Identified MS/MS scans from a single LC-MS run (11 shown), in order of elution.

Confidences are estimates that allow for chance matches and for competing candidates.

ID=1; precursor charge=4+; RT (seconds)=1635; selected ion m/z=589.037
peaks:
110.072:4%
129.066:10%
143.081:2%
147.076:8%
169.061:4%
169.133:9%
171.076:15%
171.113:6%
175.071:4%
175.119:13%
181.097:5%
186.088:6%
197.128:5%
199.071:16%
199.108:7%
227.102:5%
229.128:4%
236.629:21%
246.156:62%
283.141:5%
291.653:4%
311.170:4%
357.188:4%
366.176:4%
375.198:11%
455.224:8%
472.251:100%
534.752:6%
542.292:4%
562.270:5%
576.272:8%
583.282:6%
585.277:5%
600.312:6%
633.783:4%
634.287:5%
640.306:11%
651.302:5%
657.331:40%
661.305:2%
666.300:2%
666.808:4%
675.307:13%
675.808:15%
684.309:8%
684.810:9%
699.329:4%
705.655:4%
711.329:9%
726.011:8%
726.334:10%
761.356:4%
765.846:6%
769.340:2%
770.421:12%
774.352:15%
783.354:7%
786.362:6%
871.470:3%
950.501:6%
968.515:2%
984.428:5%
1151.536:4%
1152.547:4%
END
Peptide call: (ac)-SSPVNNHHSPGQTPTLGQPEAR, 90%
Mods: acetylation on the N-terminus; Measured neutral mass: 2352.119 Da
Annotated peaks:
- H immonium, 110.072
- internal-PV-CO, 169.133
- internal-LG, 171.113
- y1, 175.119
- internal-TP-H2O, 181.097
- internal-GQ, 186.088
- internal-PV, 197.128
- b2-H2O, 199.071
- internal-TP, 199.108
- internal-PE, 227.102
- y2-NH3, 229.128
- y4++, 236.629
- y2, 246.156
- internal-PGQ, 283.141
- y5-H2O++, 291.653
- internal-PVN, 311.170
- y3-H2O, 357.188
- y3, 375.198
- y4-NH3, 455.224
- y4, 472.251
- internal-PVNNH, 562.270
- y5-NH3, 583.282
- b17+++, 585.277
- y5, 600.312
- b12-H2O++, 633.783
- b12-H2O++ 13C, 634.287
- y6-NH3, 640.306
- y6, 657.331
- b13-H2O++, 684.309
- b13-H2O++ 13C, 684.810
- internal-PVNNHH, 699.329
- y7, 770.421
- b15-H2O++, 783.354
- y8, 871.470
- y9-H2O, 950.501
- y9, 968.515
- b9-H2O, 984.428

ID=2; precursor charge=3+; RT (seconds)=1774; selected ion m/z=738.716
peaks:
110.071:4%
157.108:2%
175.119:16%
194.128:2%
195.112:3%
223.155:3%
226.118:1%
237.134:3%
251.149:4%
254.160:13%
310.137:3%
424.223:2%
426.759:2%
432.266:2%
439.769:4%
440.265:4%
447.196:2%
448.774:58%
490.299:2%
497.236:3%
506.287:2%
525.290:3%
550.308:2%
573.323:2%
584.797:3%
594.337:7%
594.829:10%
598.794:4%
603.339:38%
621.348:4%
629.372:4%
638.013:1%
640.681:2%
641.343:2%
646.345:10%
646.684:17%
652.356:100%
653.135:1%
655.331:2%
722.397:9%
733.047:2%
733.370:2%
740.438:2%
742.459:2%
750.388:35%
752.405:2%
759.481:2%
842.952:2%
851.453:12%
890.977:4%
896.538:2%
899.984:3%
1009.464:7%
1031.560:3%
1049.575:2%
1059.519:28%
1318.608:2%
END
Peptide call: SGDPRPQAAEPPDHLTITRR, 90%
Mods: none; Measured neutral mass: 2213.126 Da
Annotated peaks:
- H immonium, 110.071
- y1-H2O, 157.108
- y1, 175.119
- internal-PPD, 310.137
- y3, 432.266
- y7-H2O++, 439.769
- y7-NH3++, 440.265
- internal-PPDH, 447.196
- y7++, 448.774
- internal-PQAAE, 497.236
- y8++, 506.287
- internal-PRPQA, 550.308
- y10-H2O++, 594.337
- y10-NH3++, 594.829
- y10++, 603.339
- internal-PRPQAA, 621.348
- y5-NH3, 629.372
- y17+++, 652.356
- y6-NH3, 742.459
- y6, 759.481
- y15++, 851.453
- y7, 896.538
- b10, 1009.464
- b13, 1318.608

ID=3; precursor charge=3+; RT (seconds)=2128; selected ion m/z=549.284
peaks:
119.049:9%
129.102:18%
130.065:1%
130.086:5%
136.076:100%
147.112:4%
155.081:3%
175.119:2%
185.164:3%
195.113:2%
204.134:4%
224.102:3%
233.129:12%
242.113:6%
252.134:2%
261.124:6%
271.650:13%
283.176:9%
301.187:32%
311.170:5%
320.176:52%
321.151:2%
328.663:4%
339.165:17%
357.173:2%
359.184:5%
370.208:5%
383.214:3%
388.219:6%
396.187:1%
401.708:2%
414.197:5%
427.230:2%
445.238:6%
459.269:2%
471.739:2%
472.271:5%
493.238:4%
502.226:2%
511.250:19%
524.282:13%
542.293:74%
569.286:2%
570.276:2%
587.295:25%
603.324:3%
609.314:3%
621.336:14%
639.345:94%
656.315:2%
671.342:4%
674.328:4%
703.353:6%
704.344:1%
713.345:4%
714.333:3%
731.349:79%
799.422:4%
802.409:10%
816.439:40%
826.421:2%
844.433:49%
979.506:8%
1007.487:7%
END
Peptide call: RAMLDSGIYPPGSPGK, 99%
Mods: none; Measured neutral mass: 1644.830 Da
Annotated peaks:
- y1-H2O, 129.102
- y1-NH3, 130.086
- Y immonium, 136.076
- y1, 147.112
- internal-PG, 155.081
- internal-PP, 195.113
- y2, 204.134
- internal-PGS-H2O, 224.102
- internal-YP-CO, 233.129
- internal-PGS, 242.113
- internal-PPG, 252.134
- internal-YP, 261.124
- y6++, 271.650
- y3-H2O, 283.176
- y3, 301.187
- y7-H2O++, 311.170
- y7++, 320.176
- b6-H2O++, 328.663
- internal-PPGS, 339.165
- b7-H2O++, 357.173
- b3, 359.184
- y4-H2O, 370.208
- y4, 388.219
- internal-PGSPG, 396.187
- y8++, 401.708
- y5-H2O, 427.230
- y5, 445.238
- b4, 472.271
- internal-PPGSPG, 493.238
- y6-H2O, 524.282
- y6, 542.293
- b5-H2O, 569.286
- b5, 587.295
- y7-H2O, 621.336
- y7, 639.345
- b6-H2O, 656.315
- b6, 674.328
- a7, 703.353
- b7-H2O, 713.345
- b7, 731.349
- y8, 802.409
- a8, 816.439
- b8-H2O, 826.421
- b8, 844.433
- a9, 979.506
- b9, 1007.487

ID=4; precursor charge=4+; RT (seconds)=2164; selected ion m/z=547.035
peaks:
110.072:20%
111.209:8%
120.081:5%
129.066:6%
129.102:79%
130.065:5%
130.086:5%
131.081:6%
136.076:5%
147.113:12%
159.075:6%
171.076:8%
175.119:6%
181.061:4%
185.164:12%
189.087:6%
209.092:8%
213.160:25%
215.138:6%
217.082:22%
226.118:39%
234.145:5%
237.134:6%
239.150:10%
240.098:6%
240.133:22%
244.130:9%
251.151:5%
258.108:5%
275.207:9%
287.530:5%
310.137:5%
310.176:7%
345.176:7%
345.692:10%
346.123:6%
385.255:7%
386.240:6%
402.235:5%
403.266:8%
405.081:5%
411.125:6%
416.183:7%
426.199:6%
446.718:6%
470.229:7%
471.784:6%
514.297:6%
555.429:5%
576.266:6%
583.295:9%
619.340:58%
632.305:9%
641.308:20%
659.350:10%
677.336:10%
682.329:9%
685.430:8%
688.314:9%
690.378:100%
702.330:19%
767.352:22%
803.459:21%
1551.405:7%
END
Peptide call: DKTDEVHLLNDTLASEQKK via the M+1 peak, 90%
Mods: none; Measured neutral mass: 2184.111 Da (M+1 peak)
Annotated peaks:
- H immonium, 110.072
- y1-H2O, 129.102
- y1-NH3, 130.086
- internal-AS-CO, 131.081
- y1, 147.113
- internal-AS, 159.075
- internal-TD-CO, 189.087
- internal-TL, 215.138
- internal-TD, 217.082
- b2-H2O, 226.118
- internal-VH, 237.134
- internal-EQ-H2O, 240.098
- b2, 244.130
- internal-HL, 251.151
- internal-EQ, 258.108
- y2, 275.207
- y5++, 310.176
- b3, 345.176
- y6++, 345.692
- internal-TDE, 346.123
- y3-H2O, 385.255
- y3-NH3, 386.240
- y7++, 402.235
- y3, 403.266
- y4-H2O, 514.297
- b10++, 583.295
- y5, 619.340
- b12-H2O++, 682.329
- b6, 688.314
- y6, 690.378
- y7, 803.459

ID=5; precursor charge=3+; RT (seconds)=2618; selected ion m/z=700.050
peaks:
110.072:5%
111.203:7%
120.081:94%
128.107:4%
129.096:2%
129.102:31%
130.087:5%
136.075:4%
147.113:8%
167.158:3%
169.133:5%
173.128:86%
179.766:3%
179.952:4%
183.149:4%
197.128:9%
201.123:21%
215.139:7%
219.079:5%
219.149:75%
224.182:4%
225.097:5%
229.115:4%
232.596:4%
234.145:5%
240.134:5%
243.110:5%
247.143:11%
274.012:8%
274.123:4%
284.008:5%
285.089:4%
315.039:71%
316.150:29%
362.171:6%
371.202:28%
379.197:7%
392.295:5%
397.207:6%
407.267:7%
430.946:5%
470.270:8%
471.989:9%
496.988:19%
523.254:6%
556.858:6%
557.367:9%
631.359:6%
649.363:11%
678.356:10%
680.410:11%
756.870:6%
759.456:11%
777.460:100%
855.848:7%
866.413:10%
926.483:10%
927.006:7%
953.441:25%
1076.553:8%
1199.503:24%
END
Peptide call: VFDESLNFQKIPPLVHSK, 90%
Mods: none; Measured neutral mass: 2097.128 Da
Annotated peaks:
- H immonium, 110.072
- F immonium, 120.081
- y1-H2O, 129.102
- y1-NH3, 130.087
- y1, 147.113
- internal-SL-CO, 173.128
- internal-SL, 201.123
- a2, 219.149
- internal-HS, 225.097
- y2, 234.145
- b2, 247.143
- b3, 362.171
- y3, 371.202
- internal-PPLV, 407.267
- y4, 470.270
- internal-PPLVHS, 631.359
- y6, 680.410
- y7-H2O, 759.456
- y7, 777.460

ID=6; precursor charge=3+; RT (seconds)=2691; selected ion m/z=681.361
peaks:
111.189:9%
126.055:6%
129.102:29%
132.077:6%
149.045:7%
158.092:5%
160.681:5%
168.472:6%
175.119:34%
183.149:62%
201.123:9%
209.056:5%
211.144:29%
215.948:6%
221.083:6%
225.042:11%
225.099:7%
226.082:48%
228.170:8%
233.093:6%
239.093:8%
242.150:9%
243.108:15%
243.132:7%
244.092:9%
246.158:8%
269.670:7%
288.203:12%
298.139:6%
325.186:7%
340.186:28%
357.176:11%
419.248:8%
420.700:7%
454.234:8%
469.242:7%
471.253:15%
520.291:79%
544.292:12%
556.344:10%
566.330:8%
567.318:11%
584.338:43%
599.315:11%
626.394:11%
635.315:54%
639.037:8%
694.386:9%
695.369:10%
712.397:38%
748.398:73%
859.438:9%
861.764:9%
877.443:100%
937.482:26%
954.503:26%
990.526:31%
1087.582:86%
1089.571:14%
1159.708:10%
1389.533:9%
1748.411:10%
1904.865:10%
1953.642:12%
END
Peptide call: KVNELQNQPLELDTMLR via the M+1 peak, 90%
Mods: none; Measured neutral mass: 2041.061 Da (M+1 peak)
Annotated peaks:
- y1-NH3, 158.092
- y1, 175.119
- b2-NH3, 211.144
- internal-NE-H2O, 226.082
- b2, 228.170
- internal-TM, 233.093
- internal-LQ, 242.150
- internal-QN, 243.108
- internal-EL, 243.132
- internal-NE, 244.092
- y2, 288.203
- b3-NH3, 325.186
- internal-PLE, 340.186
- internal-NEL, 357.176
- y3, 419.248
- b4-NH3, 454.234
- b8-NH3++, 469.242
- b4, 471.253
- y4, 520.291
- y9++, 544.292
- a5, 556.344
- b5-H2O, 566.330
- b5-NH3, 567.318
- b5, 584.338
- y10-H2O++, 599.315
- y5, 635.315
- b6-H2O, 694.386
- b6-NH3, 695.369
- b6, 712.397
- y6, 748.398
- y7-H2O, 859.438
- y7, 877.443
- b8-NH3, 937.482
- b8, 954.503
- y8, 990.526
- y9, 1087.582

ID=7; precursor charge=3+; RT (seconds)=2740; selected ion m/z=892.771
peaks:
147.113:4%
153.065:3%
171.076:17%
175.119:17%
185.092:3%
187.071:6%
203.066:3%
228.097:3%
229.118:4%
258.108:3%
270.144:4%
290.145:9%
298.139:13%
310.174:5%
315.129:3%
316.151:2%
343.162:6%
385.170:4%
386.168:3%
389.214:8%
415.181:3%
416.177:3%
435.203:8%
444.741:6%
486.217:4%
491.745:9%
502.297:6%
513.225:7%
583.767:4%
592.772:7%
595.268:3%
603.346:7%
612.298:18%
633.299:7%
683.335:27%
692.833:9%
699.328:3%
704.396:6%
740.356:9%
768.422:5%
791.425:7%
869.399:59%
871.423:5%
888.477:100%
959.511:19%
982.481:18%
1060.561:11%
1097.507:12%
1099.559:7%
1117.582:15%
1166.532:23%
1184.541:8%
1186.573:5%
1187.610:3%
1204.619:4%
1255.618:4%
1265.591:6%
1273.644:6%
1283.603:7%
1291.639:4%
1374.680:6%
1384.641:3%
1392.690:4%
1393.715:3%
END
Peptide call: (ac)-EINDVAGEIDSVTSSGTAPSTTLVDR, 90%
Mods: acetylation on the N-terminus; Measured neutral mass: 2675.291 Da
Annotated peaks:
- y1, 175.119
- internal-PS, 185.092
- internal-GE, 187.071
- internal-DS, 203.066
- internal-ID, 229.118
- internal-AGE, 258.108
- internal-TAP, 270.144
- y2, 290.145
- internal-IDS-H2O, 298.139
- internal-IDS, 316.151
- internal-IND, 343.162
- y3, 389.214
- internal-GEID, 415.181
- y8++, 444.741
- y4, 502.297
- b5-H2O, 595.268
- y5, 603.346
- y6, 704.396
- y7, 791.425
- y8, 888.477
- y9, 959.511
- y10, 1060.561
- y11-H2O, 1099.559
- y11, 1117.582
- y12, 1204.619
- y13-H2O, 1273.644
- y13, 1291.639
- y14-H2O, 1374.680
- y14, 1392.690

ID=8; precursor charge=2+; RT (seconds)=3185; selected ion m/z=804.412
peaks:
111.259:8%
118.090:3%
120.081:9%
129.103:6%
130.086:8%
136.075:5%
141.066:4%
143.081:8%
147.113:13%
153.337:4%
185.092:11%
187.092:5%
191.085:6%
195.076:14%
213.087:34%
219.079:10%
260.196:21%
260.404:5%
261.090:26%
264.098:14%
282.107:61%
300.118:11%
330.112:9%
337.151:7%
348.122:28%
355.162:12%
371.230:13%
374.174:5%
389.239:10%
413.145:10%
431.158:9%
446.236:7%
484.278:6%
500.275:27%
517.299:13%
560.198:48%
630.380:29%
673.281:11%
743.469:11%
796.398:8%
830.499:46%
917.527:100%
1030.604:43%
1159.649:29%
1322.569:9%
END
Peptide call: (ac)-TSSMEISSILQELK, 99%
Mods: acetylation on the N-terminus; Measured neutral mass: 1606.809 Da
Annotated peaks:
- y1-H2O, 129.103
- y1-NH3, 130.086
- y1, 147.113
- internal-SM-CO, 191.085
- b2-H2O, 213.087
- internal-SM, 219.079
- y2, 260.196
- internal-ME, 261.090
- b3-H2O, 300.118
- internal-SME-H2O, 330.112
- internal-SME, 348.122
- y3-H2O, 371.230
- internal-MEI, 374.174
- y3, 389.239
- b4-H2O, 431.158
- internal-ILQE, 484.278
- y4-NH3, 500.275
- y4, 517.299
- b5-H2O, 560.198
- y5, 630.380
- b6-H2O, 673.281
- y6, 743.469
- y7, 830.499
- y8, 917.527
- y9, 1030.604
- y10, 1159.649

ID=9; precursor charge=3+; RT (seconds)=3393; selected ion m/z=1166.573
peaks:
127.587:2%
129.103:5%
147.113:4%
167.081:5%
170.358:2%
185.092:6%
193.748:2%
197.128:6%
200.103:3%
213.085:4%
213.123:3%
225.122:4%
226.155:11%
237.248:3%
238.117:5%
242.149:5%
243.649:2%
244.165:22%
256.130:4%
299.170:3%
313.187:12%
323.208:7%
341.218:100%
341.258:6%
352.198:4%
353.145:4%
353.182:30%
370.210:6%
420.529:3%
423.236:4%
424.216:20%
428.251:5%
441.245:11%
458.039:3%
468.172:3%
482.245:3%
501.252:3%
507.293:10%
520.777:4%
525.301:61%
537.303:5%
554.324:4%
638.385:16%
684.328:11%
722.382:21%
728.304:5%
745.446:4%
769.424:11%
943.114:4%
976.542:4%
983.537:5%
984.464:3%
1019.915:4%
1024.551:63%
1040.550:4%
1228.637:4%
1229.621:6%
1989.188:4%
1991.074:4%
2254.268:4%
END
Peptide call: QLQAINAMIDPDGTLEALNNM(ox)GFPSAMLPSPPK, 85%
Mods: oxidation on M21; Measured neutral mass: 3496.697 Da
Annotated peaks:
- y1-H2O, 129.103
- y1, 147.113
- internal-PS-H2O, 167.081
- internal-PS, 185.092
- internal-QA, 200.103
- internal-DP, 213.085
- b2-NH3, 225.122
- y2-H2O, 226.155
- internal-PSA-H2O, 238.117
- b2, 242.149
- y2, 244.165
- internal-PSA, 256.130
- internal-AIN, 299.170
- internal-LQA, 313.187
- y3-H2O, 323.208
- y3, 341.218
- b3-H2O, 352.198
- b3-NH3, 353.182
- b3, 370.210
- b4-H2O, 423.236
- b4-NH3, 424.216
- y4, 428.251
- b4, 441.245
- y5-H2O, 507.293
- y5, 525.301
- b5-NH3, 537.303
- b5, 554.324
- y6, 638.385
- b7-NH3, 722.382
- y7, 769.424
- b9, 983.537
- y10, 1024.551
- y12, 1228.637

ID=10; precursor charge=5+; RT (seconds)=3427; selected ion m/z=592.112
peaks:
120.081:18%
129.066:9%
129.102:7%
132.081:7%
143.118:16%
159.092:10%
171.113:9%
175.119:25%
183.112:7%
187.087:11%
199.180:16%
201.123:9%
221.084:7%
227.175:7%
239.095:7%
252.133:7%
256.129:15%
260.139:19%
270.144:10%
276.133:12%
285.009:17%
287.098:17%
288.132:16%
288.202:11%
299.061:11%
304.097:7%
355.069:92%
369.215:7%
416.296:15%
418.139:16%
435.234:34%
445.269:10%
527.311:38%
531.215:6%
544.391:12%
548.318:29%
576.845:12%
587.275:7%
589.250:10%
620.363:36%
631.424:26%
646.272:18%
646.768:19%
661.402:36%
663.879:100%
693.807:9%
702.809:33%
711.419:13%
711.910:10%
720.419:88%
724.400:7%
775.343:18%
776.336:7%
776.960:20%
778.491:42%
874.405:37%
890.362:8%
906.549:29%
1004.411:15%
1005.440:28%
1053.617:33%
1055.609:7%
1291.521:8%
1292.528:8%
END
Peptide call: TWSRDEVMGDNLLLSSVFQFSKKIR, 99%
Mods: none; Measured neutral mass: 2955.524 Da
Annotated peaks:
- F immonium, 120.081
- W immonium, 159.092
- y1, 175.119
- internal-LS-H2O, 183.112
- internal-LL-CO, 199.180
- internal-LS, 201.123
- internal-LL, 227.175
- a2, 260.139
- internal-FQ, 276.133
- internal-GDN, 287.098
- b2, 288.132
- y2, 288.202
- internal-MGD, 304.097
- y3, 416.296
- internal-MGDN, 418.139
- y7-NH3++, 445.269
- y8++, 527.311
- y4, 544.391
- y9++, 576.845
- b10++, 589.250
- y10++, 620.363
- y5, 631.424
- b11++, 646.272
- b11++ 13C, 646.768
- y11++, 663.879
- b12-H2O++, 693.807
- b12++, 702.809
- y12-H2O++, 711.419
- y12-NH3++, 711.910
- y12++, 720.419
- b6, 775.343
- y13++, 776.960
- y6, 778.491
- b7, 874.405
- y7, 906.549
- b8, 1005.440
- y8, 1053.617
- b11, 1291.521
- b11 13C, 1292.528

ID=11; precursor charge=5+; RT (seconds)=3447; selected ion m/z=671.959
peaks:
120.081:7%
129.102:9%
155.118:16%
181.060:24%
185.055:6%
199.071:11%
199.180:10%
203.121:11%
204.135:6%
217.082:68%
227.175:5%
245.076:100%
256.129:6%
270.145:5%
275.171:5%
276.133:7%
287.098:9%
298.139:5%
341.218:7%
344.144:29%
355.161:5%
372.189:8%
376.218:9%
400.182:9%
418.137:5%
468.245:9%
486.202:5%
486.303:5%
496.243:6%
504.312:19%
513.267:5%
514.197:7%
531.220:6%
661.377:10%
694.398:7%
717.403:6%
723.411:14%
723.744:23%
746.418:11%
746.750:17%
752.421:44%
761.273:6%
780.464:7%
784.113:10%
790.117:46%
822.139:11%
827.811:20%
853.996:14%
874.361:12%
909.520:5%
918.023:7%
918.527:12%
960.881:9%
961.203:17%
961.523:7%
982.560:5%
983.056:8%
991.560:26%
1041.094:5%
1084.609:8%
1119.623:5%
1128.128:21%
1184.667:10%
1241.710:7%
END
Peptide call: DEVMGDNLLLSSVFQFSKKIRQSIDKTAGK via the M+1 peak, 90%
Mods: none; Measured neutral mass: 3354.759 Da (M+1 peak)
Annotated peaks:
- F immonium, 120.081
- y1-H2O, 129.102
- internal-LL-CO, 199.180
- y2, 204.135
- a2, 217.082
- internal-LL, 227.175
- b2, 245.076
- y3, 275.171
- internal-FQ, 276.133
- internal-GDN, 287.098
- internal-NLL, 341.218
- b3, 344.144
- y4, 376.218
- internal-GDNL, 400.182
- internal-MGDN, 418.137
- y5-H2O, 486.303
- y5, 504.312
- b5-H2O, 514.197
- y17+++, 661.377
- y18+++, 694.398
- y19+++, 723.411
- y19+++ 13C, 723.744
- y20+++, 752.421
- b7, 761.273
- y14++, 780.464
- y21+++, 790.117
- y22+++, 827.811
- y15++, 853.996
- b8, 874.361
- y16-NH3++, 909.520
- y16++, 918.023
- y16++ 13C, 918.527
- y17-H2O++, 982.560
- y17-NH3++, 983.056
- y17++, 991.560
- y18++, 1041.094
- y19++, 1084.609
- y20-NH3++, 1119.623
- y20++, 1128.128
- y21++, 1184.667

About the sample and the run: This sample is of Homo sapiens origin. The peptides result from digestion with trypsin. Fragmented using HCD.